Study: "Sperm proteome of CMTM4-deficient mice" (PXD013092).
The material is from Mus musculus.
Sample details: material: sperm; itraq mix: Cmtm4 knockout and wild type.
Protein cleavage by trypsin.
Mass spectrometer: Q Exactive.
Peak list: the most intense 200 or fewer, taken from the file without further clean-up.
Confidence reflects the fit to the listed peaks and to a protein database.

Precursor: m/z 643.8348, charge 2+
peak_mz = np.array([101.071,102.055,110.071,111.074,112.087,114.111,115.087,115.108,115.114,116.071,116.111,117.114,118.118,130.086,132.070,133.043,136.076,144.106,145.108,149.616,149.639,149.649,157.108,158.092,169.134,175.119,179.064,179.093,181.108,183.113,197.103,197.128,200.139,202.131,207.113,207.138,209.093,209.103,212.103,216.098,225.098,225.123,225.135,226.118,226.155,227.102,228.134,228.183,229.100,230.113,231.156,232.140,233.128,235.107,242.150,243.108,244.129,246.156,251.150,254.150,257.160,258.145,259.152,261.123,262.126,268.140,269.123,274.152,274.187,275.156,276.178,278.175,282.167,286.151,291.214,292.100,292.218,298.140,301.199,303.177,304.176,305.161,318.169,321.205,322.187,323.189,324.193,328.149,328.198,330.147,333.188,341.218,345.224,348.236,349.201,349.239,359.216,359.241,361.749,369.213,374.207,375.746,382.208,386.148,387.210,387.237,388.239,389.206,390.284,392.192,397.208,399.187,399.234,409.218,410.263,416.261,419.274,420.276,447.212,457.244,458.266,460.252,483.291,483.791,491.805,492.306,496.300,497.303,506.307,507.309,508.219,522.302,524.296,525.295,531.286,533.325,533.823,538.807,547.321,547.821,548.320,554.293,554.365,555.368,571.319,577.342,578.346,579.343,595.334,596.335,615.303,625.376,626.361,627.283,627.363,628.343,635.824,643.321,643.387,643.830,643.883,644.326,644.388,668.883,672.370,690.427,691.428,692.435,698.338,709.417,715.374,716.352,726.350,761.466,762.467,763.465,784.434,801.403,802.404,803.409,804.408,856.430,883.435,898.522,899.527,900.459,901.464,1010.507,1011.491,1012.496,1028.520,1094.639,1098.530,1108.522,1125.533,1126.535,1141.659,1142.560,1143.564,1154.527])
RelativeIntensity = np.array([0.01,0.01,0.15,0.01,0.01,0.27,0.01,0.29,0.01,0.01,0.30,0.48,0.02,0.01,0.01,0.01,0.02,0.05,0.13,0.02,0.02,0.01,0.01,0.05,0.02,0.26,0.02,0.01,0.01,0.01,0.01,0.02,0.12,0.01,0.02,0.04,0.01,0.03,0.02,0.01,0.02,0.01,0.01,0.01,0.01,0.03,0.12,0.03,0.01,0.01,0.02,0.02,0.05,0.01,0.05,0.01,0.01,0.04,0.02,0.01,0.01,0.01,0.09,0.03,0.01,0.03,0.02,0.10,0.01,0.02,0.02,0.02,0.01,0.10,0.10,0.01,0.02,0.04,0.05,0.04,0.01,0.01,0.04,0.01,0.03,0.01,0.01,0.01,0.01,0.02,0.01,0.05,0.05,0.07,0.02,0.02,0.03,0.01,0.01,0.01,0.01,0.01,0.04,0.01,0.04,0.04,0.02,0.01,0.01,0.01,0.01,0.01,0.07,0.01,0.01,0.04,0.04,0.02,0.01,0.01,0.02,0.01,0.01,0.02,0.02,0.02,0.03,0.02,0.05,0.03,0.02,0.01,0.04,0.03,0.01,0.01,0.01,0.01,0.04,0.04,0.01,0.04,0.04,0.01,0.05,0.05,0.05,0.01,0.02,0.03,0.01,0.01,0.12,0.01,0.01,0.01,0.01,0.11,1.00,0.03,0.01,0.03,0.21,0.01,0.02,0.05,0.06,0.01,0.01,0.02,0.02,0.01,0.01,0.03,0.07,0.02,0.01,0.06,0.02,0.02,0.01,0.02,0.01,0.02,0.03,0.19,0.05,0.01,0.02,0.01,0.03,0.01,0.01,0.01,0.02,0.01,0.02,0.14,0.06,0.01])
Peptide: (+144.10)-NQPMTPEAVR
Certainty: confident
Elemental formula: C51[13C]3H91N16[15N]O17S
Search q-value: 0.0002
Marked peaks: immonium Q 101.07 | immonium E 102.06 | immonium R-NH3 112.09 | reporter 114.11 | reporter 115.11 | reporter 115.11 | reporter 116.11 | reporter 117.11 | reporter isotope 118.12 | whole tag 145.11 | y1-H2O 157.11 | y1-NH3 158.09 | y1 175.12 | a1 231.16 | y2-NH3 257.16 | b1 259.15 | y2 274.19 | PEA internal 298.14 | TPE internal 328.15 | y3-NH3 328.20 | PMT internal 330.15 | y3 345.22 | a2 359.22 | b2 387.21 | PEAV internal 397.21 | TPEA internal 399.19 | y4-NH3 457.24 | y5-NH3 554.29 | y5 571.32 | b4 615.30 | PMTPEA internal 627.28 | y6 672.37 | b5-H2O 698.34 | b5 716.35 | y7 803.41 | y7 isotope 804.41 | y8-NH3 883.44 | y8 900.46 | y8 isotope 901.46 | y9-H2O 1010.51 | y9-NH3 1011.49 | y9-NH3 isotope 1012.50 | y9 1028.52